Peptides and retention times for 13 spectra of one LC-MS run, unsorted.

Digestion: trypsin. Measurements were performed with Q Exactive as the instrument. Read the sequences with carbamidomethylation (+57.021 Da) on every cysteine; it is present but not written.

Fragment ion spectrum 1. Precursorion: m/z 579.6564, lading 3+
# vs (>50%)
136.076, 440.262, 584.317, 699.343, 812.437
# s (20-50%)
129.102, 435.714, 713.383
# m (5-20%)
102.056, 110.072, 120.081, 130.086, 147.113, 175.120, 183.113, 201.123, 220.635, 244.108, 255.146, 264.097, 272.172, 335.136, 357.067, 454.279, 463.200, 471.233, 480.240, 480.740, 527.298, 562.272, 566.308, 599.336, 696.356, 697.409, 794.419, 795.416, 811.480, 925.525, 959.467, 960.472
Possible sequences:
1. DLKLENVLLDGSPAPR (99%)
Fragment assignments: 175.12 -> y1+ +R, 272.17 -> y2+ +P, 440.26 -> y4+ +PA, 220.64 -> y4++, 527.30 -> y5+ +S, 584.32 -> y6+ +G, 699.34 -> y7+ +D, 811.48 -> y15++, 599.34 -> b5+, 713.38 -> b6+ +N, 925.53 -> b8+ +VL, 255.15 -> y2-NH3+, 566.31 -> y6-H2O+, 794.42 -> y8-H2O+, 696.36 -> b6-NH3+, 795.42 -> b7-NH3+, 201.12 -> a2+, 102.06 -> imm E
tR = 137.9 min

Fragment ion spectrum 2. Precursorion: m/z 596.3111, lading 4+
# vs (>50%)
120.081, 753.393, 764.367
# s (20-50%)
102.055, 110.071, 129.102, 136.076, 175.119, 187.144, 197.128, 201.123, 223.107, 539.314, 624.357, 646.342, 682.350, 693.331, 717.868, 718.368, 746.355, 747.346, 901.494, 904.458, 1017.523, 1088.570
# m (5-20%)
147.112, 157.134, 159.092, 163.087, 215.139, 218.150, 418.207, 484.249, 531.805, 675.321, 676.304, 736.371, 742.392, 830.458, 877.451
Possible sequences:
1. QHLGEAGALAAGAFALYEKHEAK (99%)
Fragment assignments: 147.11 -> y1+ +K, 218.15 -> y2+ +A, 484.25 -> y4+ +HE, 904.46 -> y7+ +YEK, 1017.52 -> y8+ +L, 1088.57 -> y9+ +A, 682.35 -> y12++ +GAF, 717.87 -> y13++ +A, 753.39 -> y14++ +A, 693.33 -> b7+, 764.37 -> b8+ +A, 877.45 -> b9+ +L, 129.10 -> y1-H2O+, 201.12 -> y2-NH3+, 675.32 -> b7-H2O+, 676.30 -> b7-NH3+, 746.36 -> b8-H2O+, 747.35 -> b8-NH3+, 736.37 -> a8+, 102.06 -> imm E, 110.07 -> imm H, 120.08 -> imm F, 136.08 -> imm Y, 718.37 -> y13++ M+1
tR = 139.8 min

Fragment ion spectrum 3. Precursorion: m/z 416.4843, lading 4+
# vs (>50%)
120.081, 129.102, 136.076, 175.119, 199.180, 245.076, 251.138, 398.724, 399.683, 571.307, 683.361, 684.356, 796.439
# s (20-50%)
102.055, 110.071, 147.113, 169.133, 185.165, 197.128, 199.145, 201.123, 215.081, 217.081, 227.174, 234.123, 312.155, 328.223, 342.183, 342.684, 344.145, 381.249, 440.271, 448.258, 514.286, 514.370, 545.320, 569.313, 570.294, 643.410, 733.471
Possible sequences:
1. LLTPVDEVLNEHKR (99%)
Fragment assignments: 175.12 -> y1+ +R, 440.27 -> y3+ +HK, 569.31 -> y4+ +E, 683.36 -> y5+ +N, 342.18 -> y5++, 796.44 -> y6+ +L, 398.72 -> y6++, 448.26 -> y7++ +V, 570.29 -> y9++ +DE, 227.17 -> b2+ +LL, 328.22 -> b3+ +T, 199.18 -> a2+, 312.16 -> int(PVD), 344.15 -> int(VDE), 102.06 -> imm E, 110.07 -> imm H
tR = 101.4 min

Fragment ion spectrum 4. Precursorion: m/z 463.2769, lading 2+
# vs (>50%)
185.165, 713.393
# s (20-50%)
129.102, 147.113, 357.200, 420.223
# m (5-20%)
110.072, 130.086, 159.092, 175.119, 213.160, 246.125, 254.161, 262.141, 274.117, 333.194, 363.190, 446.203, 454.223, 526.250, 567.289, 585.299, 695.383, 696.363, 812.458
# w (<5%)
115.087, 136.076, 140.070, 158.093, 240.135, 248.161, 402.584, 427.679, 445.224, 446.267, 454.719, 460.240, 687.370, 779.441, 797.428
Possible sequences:
1. IVPRPTDK (99%)
Fragment assignments: 147.11 -> y1+ +K, 262.14 -> y2+ +D, 363.19 -> y3+ +T, 460.24 -> y4+ +P, 713.39 -> y6+ +PR, 357.20 -> y6++, 812.46 -> y7+ +V, 213.16 -> b2+ +IV, 779.44 -> b7+, 129.10 -> y1-H2O+, 130.09 -> y1-NH3+, 695.38 -> y6-H2O+, 696.36 -> y6-NH3+, 185.17 -> a2+, 254.16 -> int(PR), 567.29 -> int(PRPTD)
tR = 25.9 min

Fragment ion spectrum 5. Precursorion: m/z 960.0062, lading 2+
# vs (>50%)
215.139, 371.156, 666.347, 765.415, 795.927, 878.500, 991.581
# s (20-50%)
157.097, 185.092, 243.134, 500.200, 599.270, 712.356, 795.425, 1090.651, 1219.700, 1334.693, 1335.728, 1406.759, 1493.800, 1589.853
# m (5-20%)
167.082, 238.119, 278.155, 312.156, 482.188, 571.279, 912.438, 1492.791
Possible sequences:
1. ELSPSADEVIIVTSSLMK (99%)
Fragment assignments: 278.16 -> y2+ +MK, 666.35 -> y6+, 765.42 -> y7+ +V, 878.50 -> y8+ +I, 991.58 -> y9+ +I, 1090.65 -> y10+ +V, 1219.70 -> y11+ +E, 1492.79 -> y14+ +SAD, 1589.85 -> y15+ +P, 795.43 -> y15++, 243.13 -> b2+ +EL, 312.16 -> b3-H2O+, 215.14 -> a2+, 157.10 -> int(SP-CO), 167.08 -> int(SP-H2O), 185.09 -> int(SP), 371.16 -> int(PSAD), 500.20 -> int(PSADE), 599.27 -> int(PSADEV), 795.93 -> y15++ M+1, 1493.80 -> y14+ M+1
tR = 198.2 min

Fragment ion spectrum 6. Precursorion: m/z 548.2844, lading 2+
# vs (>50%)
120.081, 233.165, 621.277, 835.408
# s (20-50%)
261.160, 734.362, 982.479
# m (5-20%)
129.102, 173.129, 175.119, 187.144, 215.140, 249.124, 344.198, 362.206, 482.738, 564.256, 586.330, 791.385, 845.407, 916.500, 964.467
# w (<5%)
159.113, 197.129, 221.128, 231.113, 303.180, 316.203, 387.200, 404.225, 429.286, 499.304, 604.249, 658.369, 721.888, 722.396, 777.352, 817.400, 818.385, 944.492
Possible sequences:
1. IFTLGCTQR (99%)
Fragment assignments: 175.12 -> y1+ +R, 303.18 -> y2+ +Q, 404.23 -> y3+ +T, 564.26 -> y4+ +C, 621.28 -> y5+ +G, 734.36 -> y6+ +L, 835.41 -> y7+ +T, 982.48 -> y8+ +F, 261.16 -> b2+ +IF, 362.21 -> b3+ +T, 387.20 -> y3-NH3+, 604.25 -> y5-NH3+, 817.40 -> y7-H2O+, 818.39 -> y7-NH3+, 964.47 -> y8-H2O+, 482.74 -> y8-H2O++, 344.20 -> b3-H2O+, 233.17 -> a2+, 187.14 -> int(TL-CO), 197.13 -> int(TL-H2O), 215.14 -> int(TL), 221.13 -> int(FT-CO), 231.11 -> int(FT-H2O), 249.12 -> int(FT), 120.08 -> imm F
tR = 75.8 min

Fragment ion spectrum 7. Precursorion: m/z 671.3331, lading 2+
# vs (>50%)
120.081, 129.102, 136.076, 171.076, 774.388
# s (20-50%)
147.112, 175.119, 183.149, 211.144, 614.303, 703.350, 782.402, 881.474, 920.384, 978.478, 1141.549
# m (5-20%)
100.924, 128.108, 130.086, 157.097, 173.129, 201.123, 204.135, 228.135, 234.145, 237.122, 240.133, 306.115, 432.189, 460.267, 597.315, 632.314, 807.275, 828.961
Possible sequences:
1. VTYGFAAGDWVR (99%)
Fragment assignments: 175.12 -> y1+ +R, 460.27 -> y3+ +WV, 632.31 -> y5+ +GD, 703.35 -> y6+ +A, 774.39 -> y7+ +A, 978.48 -> y9+ +GF, 1141.55 -> y10+ +Y, 201.12 -> b2+ +VT, 614.30 -> y5-H2O+, 173.13 -> a2+, 120.08 -> imm F, 136.08 -> imm Y
tR = 131.4 min

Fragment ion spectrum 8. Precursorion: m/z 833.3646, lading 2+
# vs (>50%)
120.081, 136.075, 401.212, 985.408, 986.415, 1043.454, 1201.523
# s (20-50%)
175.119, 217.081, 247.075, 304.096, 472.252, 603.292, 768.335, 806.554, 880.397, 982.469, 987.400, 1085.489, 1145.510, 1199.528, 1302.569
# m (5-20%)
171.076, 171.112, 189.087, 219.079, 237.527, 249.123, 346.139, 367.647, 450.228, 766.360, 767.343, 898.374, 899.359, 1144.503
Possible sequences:
1. DTFTGTYNYMAPER (99%)
Fragment assignments: 175.12 -> y1+ +R, 401.21 -> y3+ +PE, 472.25 -> y4+ +A, 603.29 -> y5+ +M, 766.36 -> y6+ +Y, 880.40 -> y7+ +N, 1043.45 -> y8+ +Y, 1144.50 -> y9+ +T, 1201.52 -> y10+ +G, 1302.57 -> y11+ +T, 217.08 -> b2+ +DT, 767.34 -> y13-NH3++, 346.14 -> b3-H2O+, 189.09 -> a2+, 249.12 -> int(TF), 120.08 -> imm F, 136.08 -> imm Y, 1145.51 -> y9+ M+1
Looks chimeric with: DMGYNVSMMADSTSR, 2+, precursor 832.84. Ions: 247.08 -> b2+, 304.10 -> b3+, 450.23 -> y4+, 898.37 -> y8+, 985.41 -> y9+
tR = 104.7 min

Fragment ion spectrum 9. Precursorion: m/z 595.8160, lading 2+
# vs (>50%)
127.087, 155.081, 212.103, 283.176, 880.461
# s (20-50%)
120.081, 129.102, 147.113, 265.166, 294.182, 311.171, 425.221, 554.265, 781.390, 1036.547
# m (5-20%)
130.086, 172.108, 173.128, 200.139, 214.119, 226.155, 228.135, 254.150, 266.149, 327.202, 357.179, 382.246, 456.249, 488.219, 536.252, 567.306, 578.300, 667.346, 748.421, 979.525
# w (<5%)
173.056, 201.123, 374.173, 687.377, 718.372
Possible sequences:
1. GPGVVNIEMFK (99%)
Fragment assignments: 147.11 -> y1+ +K, 294.18 -> y2+ +F, 425.22 -> y3+ +M, 554.27 -> y4+ +E, 667.35 -> y5+ +I, 781.39 -> y6+ +N, 880.46 -> y7+ +V, 979.53 -> y8+ +V, 1036.55 -> y9+ +G, 567.31 -> y10++ +P, 155.08 -> b2+ +GP, 212.10 -> b3+ +G, 311.17 -> b4+ +V, 129.10 -> y1-H2O+, 130.09 -> y1-NH3+, 536.25 -> y4-H2O+, 127.09 -> a2+, 283.18 -> a4+, 200.14 -> int(NI-CO), 214.12 -> int(VN), 228.14 -> int(NI), 254.15 -> int(PGV), 327.20 -> int(VNI), 357.18 -> int(NIE), 374.17 -> int(IEM), 456.25 -> int(VNIE), 488.22 -> int(NIEM), 120.08 -> imm F
tR = 127.7 min

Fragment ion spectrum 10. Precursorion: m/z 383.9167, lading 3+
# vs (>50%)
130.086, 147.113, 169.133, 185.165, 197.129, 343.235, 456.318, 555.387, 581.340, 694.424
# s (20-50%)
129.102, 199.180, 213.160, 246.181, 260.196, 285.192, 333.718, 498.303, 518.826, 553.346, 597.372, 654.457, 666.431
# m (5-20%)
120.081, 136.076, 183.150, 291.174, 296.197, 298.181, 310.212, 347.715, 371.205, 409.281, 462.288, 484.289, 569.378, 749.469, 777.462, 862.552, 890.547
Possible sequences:
1. LLDRVPIPVK (99%)
Fragment assignments: 147.11 -> y1+ +K, 246.18 -> y2+ +V, 343.24 -> y3+ +P, 456.32 -> y4+ +I, 462.29 -> y8++, 518.83 -> y9++ +L, 498.30 -> b4+, 597.37 -> b5+ +V, 694.42 -> b6+ +P, 347.72 -> b6++, 129.10 -> y1-H2O+, 130.09 -> y1-NH3+, 199.18 -> a2+, 569.38 -> a5+, 666.43 -> a6+, 169.13 -> int(VP-CO), 197.13 -> int(VP), 310.21 -> int(VPI), 371.21 -> int(DRV), 484.29 -> int(LDRV)
tR = 92.8 min

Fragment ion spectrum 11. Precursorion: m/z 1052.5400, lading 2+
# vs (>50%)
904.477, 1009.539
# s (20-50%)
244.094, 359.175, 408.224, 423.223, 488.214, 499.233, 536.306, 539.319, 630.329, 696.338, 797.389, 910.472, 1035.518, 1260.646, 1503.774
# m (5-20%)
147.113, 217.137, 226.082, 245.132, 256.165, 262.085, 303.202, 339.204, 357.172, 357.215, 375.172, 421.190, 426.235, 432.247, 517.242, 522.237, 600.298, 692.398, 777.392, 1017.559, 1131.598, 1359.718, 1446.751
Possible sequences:
1. MLNEIGSVENIPDFIEGVK (99%)
Fragment assignments: 147.11 -> y1+ +K, 303.20 -> y3+ +GV, 432.25 -> y4+ +E, 692.40 -> y6+ +FI, 904.48 -> y8+ +PD, 1017.56 -> y9+ +I, 1131.60 -> y10+ +N, 1260.65 -> y11+ +E, 1359.72 -> y12+ +V, 1446.75 -> y13+ +S, 1503.77 -> y14+ +G, 245.13 -> b2+ +ML, 359.18 -> b3+ +N, 488.21 -> b4+ +E, 217.14 -> a2+, 357.22 -> int(IGSV)
tR = 189.4 min

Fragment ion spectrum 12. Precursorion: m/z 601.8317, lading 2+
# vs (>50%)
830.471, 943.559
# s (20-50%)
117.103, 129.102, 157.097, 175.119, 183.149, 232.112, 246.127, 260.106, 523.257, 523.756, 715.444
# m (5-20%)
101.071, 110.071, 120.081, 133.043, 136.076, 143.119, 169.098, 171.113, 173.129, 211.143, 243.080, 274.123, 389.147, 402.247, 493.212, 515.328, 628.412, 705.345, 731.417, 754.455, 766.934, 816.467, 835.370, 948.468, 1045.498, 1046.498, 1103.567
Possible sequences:
1. VCLDSLLNLR (99%)
Fragment assignments: 175.12 -> y1+ +R, 402.25 -> y3+ +NL, 515.33 -> y4+ +L, 628.41 -> y5+ +L, 715.44 -> y6+ +S, 830.47 -> y7+ +D, 943.56 -> y8+ +L, 260.11 -> b2+ +VC, 232.11 -> a2+, 246.13 -> int(CL-CO), 274.12 -> int(CL), 389.15 -> int(CLD), 133.04 -> imm C(cam)
tR = 155.9 min

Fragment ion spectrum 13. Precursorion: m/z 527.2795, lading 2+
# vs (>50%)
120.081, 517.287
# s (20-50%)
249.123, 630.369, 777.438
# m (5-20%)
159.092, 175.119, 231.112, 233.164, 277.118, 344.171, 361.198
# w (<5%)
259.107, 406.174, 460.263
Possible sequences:
1. EFFLGVWR (99%)
Fragment assignments: 175.12 -> y1+ +R, 361.20 -> y2+ +W, 460.26 -> y3+ +V, 517.29 -> y4+ +G, 630.37 -> y5+ +L, 777.44 -> y6+ +F, 277.12 -> b2+ +EF, 344.17 -> y2-NH3+, 259.11 -> b2-H2O+, 406.17 -> b3-H2O+, 249.12 -> a2+, 120.08 -> imm F, 159.09 -> imm W
tR = 160.7 min